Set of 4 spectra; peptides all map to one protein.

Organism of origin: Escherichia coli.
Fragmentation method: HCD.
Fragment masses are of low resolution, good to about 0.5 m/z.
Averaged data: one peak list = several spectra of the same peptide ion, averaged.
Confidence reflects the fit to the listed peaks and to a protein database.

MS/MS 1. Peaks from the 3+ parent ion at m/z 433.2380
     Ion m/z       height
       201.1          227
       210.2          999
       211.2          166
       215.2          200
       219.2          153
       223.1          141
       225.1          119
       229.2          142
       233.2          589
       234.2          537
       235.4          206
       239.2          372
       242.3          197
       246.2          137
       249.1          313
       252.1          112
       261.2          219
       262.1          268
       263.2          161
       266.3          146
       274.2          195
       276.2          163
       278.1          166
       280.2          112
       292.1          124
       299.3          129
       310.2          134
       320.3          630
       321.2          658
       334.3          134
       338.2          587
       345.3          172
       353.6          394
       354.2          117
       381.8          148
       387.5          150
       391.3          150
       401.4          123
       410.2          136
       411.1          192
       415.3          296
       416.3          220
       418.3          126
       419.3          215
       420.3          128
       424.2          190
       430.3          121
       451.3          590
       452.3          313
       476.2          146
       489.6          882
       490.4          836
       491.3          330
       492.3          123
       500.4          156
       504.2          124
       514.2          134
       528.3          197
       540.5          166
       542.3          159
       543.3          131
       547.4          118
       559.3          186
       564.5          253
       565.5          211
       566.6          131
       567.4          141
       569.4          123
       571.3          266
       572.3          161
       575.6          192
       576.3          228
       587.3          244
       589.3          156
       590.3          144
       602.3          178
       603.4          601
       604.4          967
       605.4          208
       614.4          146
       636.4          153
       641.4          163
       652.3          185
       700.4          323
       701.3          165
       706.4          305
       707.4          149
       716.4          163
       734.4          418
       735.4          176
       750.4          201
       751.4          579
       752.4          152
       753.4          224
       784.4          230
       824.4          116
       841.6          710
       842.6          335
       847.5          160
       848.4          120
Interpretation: FATHGGYLL[+6.0201]QGK, 99%
Peaks accounted for: 451.3: y4, 564.5: y5, 784.4: y7, 841.6: y8, 540.5: y10++, 219.2: b2, 320.3: b3, 571.3: b6, 734.4: b7, 847.5: b8, 201.1: b2-H2O, 735.4: b7 isotope, 842.6: y8 isotope

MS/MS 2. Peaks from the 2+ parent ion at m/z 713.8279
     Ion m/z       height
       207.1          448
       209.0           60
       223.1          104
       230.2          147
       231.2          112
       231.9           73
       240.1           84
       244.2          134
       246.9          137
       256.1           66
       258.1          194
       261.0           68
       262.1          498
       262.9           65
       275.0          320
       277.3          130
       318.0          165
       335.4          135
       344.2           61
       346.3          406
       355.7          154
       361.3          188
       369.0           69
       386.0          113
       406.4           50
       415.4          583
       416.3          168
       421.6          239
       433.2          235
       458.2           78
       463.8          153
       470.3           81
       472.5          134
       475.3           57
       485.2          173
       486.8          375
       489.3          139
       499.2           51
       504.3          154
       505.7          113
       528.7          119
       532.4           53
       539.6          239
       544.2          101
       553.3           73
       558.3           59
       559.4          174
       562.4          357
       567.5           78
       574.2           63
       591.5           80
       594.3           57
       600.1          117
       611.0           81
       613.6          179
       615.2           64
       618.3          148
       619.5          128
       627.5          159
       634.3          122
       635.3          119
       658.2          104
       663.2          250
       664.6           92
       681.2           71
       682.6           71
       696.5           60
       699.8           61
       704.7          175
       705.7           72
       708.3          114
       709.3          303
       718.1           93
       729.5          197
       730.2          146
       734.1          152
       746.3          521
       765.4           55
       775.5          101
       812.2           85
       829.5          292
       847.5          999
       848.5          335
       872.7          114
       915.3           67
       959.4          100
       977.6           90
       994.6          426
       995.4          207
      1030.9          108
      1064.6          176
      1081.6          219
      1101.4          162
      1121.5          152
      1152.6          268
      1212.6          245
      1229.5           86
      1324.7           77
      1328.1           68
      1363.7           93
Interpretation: E[-18.0106]YASFTQEQVDK, 99%
Peaks accounted for: 262.1: y2, 361.3: y3, 489.3: y4, 618.3: y5, 746.3: y6, 847.5: y7, 994.6: y8, 1081.6: y9, 1152.6: y10, 275.0: b2, 346.3: b3, 433.2: b4, 681.2: b6, 244.2: y2-H2O, 344.2: y3-NH3, 532.4: y9-H2O++, 562.4: b5-H2O, 663.2: b6-H2O, 415.4: y7-H2O++ or b4-H2O, 848.5: y7 isotope

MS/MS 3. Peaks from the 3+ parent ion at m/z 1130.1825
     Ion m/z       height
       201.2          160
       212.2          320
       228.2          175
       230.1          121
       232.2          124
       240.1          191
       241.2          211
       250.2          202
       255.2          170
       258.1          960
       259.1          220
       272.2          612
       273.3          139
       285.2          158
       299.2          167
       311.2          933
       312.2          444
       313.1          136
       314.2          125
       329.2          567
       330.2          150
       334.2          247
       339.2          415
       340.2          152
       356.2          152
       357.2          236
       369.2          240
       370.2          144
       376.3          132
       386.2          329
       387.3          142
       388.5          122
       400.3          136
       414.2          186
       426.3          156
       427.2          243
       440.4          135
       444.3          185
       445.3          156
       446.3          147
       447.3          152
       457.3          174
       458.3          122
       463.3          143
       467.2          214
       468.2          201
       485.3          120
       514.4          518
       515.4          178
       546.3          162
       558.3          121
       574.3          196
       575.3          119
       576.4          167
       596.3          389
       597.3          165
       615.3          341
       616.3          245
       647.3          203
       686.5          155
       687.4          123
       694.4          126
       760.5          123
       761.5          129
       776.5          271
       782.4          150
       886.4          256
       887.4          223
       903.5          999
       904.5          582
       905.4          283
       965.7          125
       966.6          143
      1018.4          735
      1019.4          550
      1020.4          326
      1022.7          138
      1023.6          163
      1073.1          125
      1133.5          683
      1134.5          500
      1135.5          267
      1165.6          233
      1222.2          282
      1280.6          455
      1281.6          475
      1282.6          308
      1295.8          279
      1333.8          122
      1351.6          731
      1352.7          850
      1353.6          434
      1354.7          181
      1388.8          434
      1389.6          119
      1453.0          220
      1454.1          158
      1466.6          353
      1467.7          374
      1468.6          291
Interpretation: EAGVQEADFLANVDKL[+6.0201]SEDAFDDQC[+57.0215]TGANPR, 99%
Peaks accounted for: 272.2: y2, 386.2: y3, 457.3: y4, 514.4: y5, 615.3: y6, 903.5: y8, 1018.4: y9, 1133.5: y10, 1280.6: y11, 1351.6: y12, 1466.6: y13, 965.7: y17++, 1352.7: y24++, 201.2: b2, 258.1: b3, 357.2: b4, 485.3: b5, 255.2: y2-NH3, 369.2: y3-NH3, 886.4: y8-NH3, 240.1: b3-H2O, 339.2: b4-H2O, 467.2: b5-H2O, 596.3: b6-H2O, 782.4: b8-H2O, 230.1: a3, 515.4: y5 isotope, 904.5: y8 isotope, 1019.4: y9 isotope, 1134.5: y10 isotope, 1467.7: y13 isotope

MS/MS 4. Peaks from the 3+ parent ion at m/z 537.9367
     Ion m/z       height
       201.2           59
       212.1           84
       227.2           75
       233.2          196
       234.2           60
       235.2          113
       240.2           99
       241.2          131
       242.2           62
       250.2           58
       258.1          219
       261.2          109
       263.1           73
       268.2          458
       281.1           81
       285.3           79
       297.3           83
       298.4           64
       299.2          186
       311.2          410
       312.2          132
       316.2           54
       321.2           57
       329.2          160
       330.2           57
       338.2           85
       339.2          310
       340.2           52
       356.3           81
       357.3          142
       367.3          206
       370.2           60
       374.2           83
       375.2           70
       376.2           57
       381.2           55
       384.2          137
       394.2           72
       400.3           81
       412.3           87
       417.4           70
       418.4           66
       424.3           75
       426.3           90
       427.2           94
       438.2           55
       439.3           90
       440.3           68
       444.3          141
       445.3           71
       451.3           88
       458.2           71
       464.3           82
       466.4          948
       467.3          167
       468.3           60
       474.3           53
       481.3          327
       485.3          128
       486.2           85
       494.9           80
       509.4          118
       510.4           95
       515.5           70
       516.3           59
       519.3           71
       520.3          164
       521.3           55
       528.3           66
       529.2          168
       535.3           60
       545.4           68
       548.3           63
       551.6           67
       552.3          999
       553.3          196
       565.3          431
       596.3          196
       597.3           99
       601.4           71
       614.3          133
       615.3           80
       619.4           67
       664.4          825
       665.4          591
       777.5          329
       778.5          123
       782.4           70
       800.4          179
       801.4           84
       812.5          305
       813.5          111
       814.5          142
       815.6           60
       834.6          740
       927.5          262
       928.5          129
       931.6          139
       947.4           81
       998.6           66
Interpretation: EAGVQEADFL[+6.0201]ANVDK, 99%
Peaks accounted for: 665.4: y6, 812.5: y7, 927.5: y8, 464.3: y8++, 998.6: y9, 201.2: b2, 258.1: b3, 357.3: b4, 485.3: b5, 614.3: b6, 800.4: b8, 947.4: b9, 474.3: b9++, 458.2: y4-NH3, 528.3: y5-H2O, 529.2: y5-NH3, 240.2: b3-H2O, 339.2: b4-H2O, 596.3: b6-H2O, 782.4: b8-H2O, 329.2: a4, 801.4: b8 isotope, 813.5: y7 isotope, 928.5: y8 isotope

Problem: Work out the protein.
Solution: Bifunctional aldehyde-alcohol dehydrogenase AdhE (adhE, P0A9Q7).

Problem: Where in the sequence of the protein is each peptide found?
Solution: EYASFTQEQVDK (22-33), FATHGGYLLQGK (266-277), EAGVQEADFLANVDK (817-831), EAGVQEADFLANVDKLSEDAFDDQCTGANPR (817-847).

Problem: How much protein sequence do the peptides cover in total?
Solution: Of 891 residues, they cover 55 (6%).